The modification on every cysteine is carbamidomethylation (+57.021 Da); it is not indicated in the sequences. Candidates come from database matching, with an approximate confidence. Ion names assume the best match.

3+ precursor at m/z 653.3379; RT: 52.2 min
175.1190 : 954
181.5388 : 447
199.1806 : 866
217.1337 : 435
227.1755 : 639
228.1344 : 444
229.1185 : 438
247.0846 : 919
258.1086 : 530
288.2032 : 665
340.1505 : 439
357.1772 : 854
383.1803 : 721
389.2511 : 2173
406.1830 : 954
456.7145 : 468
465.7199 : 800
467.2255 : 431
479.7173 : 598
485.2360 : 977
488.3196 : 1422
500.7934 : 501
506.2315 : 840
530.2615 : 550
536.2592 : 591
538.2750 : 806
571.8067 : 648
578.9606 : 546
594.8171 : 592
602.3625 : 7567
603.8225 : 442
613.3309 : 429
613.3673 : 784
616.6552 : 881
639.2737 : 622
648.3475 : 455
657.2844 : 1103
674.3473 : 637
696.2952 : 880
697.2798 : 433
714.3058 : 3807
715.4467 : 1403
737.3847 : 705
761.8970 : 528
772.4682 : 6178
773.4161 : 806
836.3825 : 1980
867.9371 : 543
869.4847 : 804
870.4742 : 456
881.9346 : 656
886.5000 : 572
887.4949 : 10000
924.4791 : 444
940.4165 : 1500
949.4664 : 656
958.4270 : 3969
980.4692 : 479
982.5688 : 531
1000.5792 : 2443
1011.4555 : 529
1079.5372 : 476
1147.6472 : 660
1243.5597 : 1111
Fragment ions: 175.1190 [y(1)], 288.2032 [y(2)], 389.2511 [y(3)], 488.3196 [y(4)], 602.3625 [y(5)], 715.4467 [y(6)], 772.4682 [y(7)], 887.4949 [y(8)], 1000.5792 [y(9)], 500.7934 [y(9)++], 1147.6472 [y(10)], 737.3847 [y(14)++], 258.1086 [b(2)], 357.1772 [b(3)], 485.2360 [b(4)], 657.2844 [b(6)], 714.3058 [b(7)], 958.4270 [b(9)], 1243.5597 [b(12)], 869.4847 [y(8)-H2O], 870.4742 [y(8)-NH3], 982.5688 [y(9)-H2O], 340.1505 [b(3)-NH3], 467.2255 [b(4)-H2O], 639.2737 [b(6)-H2O], 696.2952 [b(7)-H2O], 697.2798 [b(7)-NH3], 940.4165 [b(9)-H2O], 228.1344 [int VQ], 229.1185 [int EV], 530.2615 [int PFLDG]
Sequence: QEVQGDGPFLDGINVTIR [very strong]
Modifications: none; Monoisotopic mass: 1956.9905 Da; Mass error: +0.7 ppm; Intensity explained: 71%; From protein: Ubiquitin-protein ligase E3C (UBE3C, Q15386); Observed mass: 1956.992 Da; Residues whose order the peaks leave open: Q1-E2, G5-D6

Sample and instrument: The sample is from Homo sapiens. Experimental condition: treatment: in situ SDA crosslinking with UV; fraction: SEC fraction 7. Proteolysis: trypsin. Data were collected on Orbitrap Eclipse.